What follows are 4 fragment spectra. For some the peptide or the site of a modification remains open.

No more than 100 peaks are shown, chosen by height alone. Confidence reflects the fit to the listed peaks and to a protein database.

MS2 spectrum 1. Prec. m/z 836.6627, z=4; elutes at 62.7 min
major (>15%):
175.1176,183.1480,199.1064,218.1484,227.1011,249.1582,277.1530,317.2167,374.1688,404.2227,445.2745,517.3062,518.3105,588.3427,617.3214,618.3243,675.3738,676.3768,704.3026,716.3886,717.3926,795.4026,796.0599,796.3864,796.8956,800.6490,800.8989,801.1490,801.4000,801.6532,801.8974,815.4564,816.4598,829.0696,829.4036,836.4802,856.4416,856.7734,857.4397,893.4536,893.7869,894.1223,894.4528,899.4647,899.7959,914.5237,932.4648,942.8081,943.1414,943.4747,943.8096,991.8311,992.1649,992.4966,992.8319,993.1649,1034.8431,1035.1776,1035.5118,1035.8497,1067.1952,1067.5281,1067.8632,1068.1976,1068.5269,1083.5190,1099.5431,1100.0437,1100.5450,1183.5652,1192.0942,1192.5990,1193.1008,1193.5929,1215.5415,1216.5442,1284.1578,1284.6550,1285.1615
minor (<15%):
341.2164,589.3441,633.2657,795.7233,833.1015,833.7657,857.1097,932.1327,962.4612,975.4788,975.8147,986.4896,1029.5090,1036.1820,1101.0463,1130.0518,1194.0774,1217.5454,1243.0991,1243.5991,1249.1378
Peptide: no confident match
Measured neutral mass: 3342.622 Da

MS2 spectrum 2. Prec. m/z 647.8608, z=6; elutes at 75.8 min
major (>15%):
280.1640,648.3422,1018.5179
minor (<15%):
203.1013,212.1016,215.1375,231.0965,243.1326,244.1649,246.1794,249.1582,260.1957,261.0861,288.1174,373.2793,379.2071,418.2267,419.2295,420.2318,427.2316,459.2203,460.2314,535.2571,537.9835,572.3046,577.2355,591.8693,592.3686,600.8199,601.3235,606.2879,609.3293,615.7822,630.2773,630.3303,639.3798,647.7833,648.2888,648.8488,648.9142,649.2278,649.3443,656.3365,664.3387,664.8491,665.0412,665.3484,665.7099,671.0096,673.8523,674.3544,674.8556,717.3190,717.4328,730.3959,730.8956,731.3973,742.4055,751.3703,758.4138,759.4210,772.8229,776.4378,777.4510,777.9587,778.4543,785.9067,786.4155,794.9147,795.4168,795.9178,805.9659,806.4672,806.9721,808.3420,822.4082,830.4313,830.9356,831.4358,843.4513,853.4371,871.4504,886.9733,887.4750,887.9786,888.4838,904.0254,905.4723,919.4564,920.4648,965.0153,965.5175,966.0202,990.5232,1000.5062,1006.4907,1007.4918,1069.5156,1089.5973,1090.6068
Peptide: GLAHPLK(cam)PVVLLGSNGLTEGVLAEIEQALEHHELIK
Assignment confidence: 0.60
Measured neutral mass: 3881.121 Da
Peak annotations: 260.1957 y(2) | 373.2793 y(3) | 639.3798 y(5) | 776.4378 y(6) | 905.4723 y(7) | 1089.5973 y(9) | 609.3293 y(10) 2+ | 673.8523 y(11) 2+ | 730.3959 y(12) 2+ | 794.9147 y(13) 2+ | 830.4313 y(14) 2+ | 886.9733 y(15) 2+ | 965.0153 y(17) 2+ | 379.2071 b(4) | 591.8693 b(11) 2+ | 777.4510 b(15) 2+ | 805.9659 b(16) 2+ | 887.4750 y(7)-H2O | 600.8199 y(10)-NH3 2+ | 664.8491 y(11)-H2O 2+ | 665.3484 y(11)-NH3 2+ | 785.9067 y(13)-H2O 2+ | 904.0254 b(18)-H2O 2+ | 288.1174 int(TEG) | 592.3686 b(11) 2+ M+1 | 601.3235 y(10)-NH3 2+ M+1 | 674.3544 y(11) 2+ M+1 | 674.8556 y(11) 2+ M+2 | 730.8956 y(12) 2+ M+1 | 731.3973 y(12) 2+ M+2 | 777.9587 b(15) 2+ M+1 | 778.4543 b(15) 2+ M+2 | 786.4155 y(13)-H2O 2+ M+1 | 795.4168 y(13) 2+ M+1 | 795.9178 y(13) 2+ M+2 | 806.4672 b(16) 2+ M+1 | 806.9721 b(16) 2+ M+2 | 830.9356 y(14) 2+ M+1 | 831.4358 y(14) 2+ M+2 | 888.4838 y(7)-H2O M+1 | 965.5175 y(17) 2+ M+1 | 966.0202 y(17) 2+ M+2 | 1090.6068 y(9) M+1

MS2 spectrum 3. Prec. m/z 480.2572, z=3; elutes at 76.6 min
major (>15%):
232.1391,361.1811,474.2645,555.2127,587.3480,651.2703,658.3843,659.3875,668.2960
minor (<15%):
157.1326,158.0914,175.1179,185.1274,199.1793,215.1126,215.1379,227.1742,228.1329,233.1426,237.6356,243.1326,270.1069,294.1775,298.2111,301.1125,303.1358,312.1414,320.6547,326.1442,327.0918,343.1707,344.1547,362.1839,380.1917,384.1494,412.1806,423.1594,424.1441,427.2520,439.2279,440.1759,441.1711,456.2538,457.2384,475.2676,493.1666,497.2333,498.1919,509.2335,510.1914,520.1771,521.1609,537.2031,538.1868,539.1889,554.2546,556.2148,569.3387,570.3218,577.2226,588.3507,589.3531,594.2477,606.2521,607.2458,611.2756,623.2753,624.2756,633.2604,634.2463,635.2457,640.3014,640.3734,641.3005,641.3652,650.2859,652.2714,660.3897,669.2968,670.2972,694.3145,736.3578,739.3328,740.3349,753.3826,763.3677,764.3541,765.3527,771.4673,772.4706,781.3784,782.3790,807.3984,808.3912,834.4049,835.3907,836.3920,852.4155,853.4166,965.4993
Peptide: GNT(-h2o)GENLLALLEGR
Assignment confidence: 0.55
Competing matches: GNTGE(-h2o)NLLALLEGR 0.30
Measured neutral mass: 1437.750 Da
Peak annotations for the first candidate: 175.1179 y(1) | 232.1391 y(2) | 361.1811 y(3) | 474.2645 y(4) | 237.6356 y(4) 2+ | 587.3480 y(5) | 294.1775 y(5) 2+ | 658.3843 y(6) | 771.4673 y(7) | 441.1711 b(5) | 555.2127 b(6) | 668.2960 b(7) | 781.3784 b(8) | 852.4155 b(9) | 965.4993 b(10) | 158.0914 y(1)-NH3 | 215.1126 y(2)-NH3 | 343.1707 y(3)-H2O | 344.1547 y(3)-NH3 | 456.2538 y(4)-H2O | 457.2384 y(4)-NH3 | 569.3387 y(5)-H2O | 570.3218 y(5)-NH3 | 640.3734 y(6)-H2O | 423.1594 b(5)-H2O | 424.1441 b(5)-NH3 | 537.2031 b(6)-H2O | 538.1868 b(6)-NH3 | 650.2859 b(7)-H2O | 651.2703 b(7)-NH3 | 763.3677 b(8)-H2O | 764.3541 b(8)-NH3 | 834.4049 b(9)-H2O | 835.3907 b(9)-NH3 | 640.3014 a(7) | 753.3826 a(8) | 157.1326 int(LA-CO) | 185.1274 int(LA) | 199.1793 int(LL-CO) | 215.1379 int(LE-CO) | 227.1742 int(LL) | 228.1329 int(NL) | 243.1326 int(LE) | 270.1069 int(T(-h2o)GE) | 298.2111 int(LLA) | 301.1125 int(GEN) | 384.1494 int(NT(-h2o)GE) | 427.2520 int(ALLE) | 233.1426 y(2) M+1 | 362.1839 y(3) M+1 | 475.2676 y(4) M+1 | 539.1889 b(6)-NH3 M+1 | 556.2148 b(6) M+1 | 588.3507 y(5) M+1 | 589.3531 y(5) M+2 | 641.3005 a(7) M+1 | 652.2714 b(7)-NH3 M+1 | 659.3875 y(6) M+1 | 660.3897 y(6) M+2 | 669.2968 b(7) M+1 | 670.2972 b(7) M+2 | 765.3527 b(8)-NH3 M+1 | 772.4706 y(7) M+1 | 782.3790 b(8) M+1 | 836.3920 b(9)-NH3 M+1 | 853.4166 b(9) M+1

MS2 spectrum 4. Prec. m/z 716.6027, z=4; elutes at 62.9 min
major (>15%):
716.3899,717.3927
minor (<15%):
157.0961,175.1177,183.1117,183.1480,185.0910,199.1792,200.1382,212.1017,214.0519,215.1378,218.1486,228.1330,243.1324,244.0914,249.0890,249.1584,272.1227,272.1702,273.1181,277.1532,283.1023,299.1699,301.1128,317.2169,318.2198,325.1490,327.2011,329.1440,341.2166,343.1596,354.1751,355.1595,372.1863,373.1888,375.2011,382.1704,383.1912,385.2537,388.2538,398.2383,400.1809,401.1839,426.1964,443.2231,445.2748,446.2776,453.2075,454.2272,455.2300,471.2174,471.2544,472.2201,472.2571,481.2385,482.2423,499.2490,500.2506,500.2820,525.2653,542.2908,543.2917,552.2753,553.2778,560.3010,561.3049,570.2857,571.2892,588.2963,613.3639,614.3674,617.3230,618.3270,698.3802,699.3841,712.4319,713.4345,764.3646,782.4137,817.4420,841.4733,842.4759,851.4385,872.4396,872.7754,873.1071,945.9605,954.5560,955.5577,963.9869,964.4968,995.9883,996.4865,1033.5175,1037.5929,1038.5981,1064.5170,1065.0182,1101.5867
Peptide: TM(ox)LFNIHTLDWDDKM(diox)LEVLDIPR
Assignment confidence: 0.45
Competing matches: TM(ox)LFNIHTLDW(diox)DDKMLEVLDIPR 0.40
Measured neutral mass: 2862.382 Da
Peak annotations for the first candidate: 175.1177 y(1) | 272.1702 y(2) | 385.2537 y(3) | 500.2820 y(4) | 613.3639 y(5) | 712.4319 y(6) | 841.4733 y(7) | 954.5560 y(8) | 995.9883 y(16) 2+ | 1064.5170 y(17) 2+ | 872.4396 y(21) 3+ | 249.0890 b(2) | 185.0910 b(2)-CH4SO | 614.3674 y(5) M+1 | 713.4345 y(6) M+1 | 842.4759 y(7) M+1 | 872.7754 y(21) 3+ M+1 | 873.1071 y(21) 3+ M+2 | 955.5577 y(8) M+1 | 996.4865 y(16) 2+ M+1 | 1065.0182 y(17) 2+ M+1

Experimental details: The peptides result from digestion with trypsin. The instrument in this experiment was Orbitrap Fusion Lumos; ions were fragmented by HCD.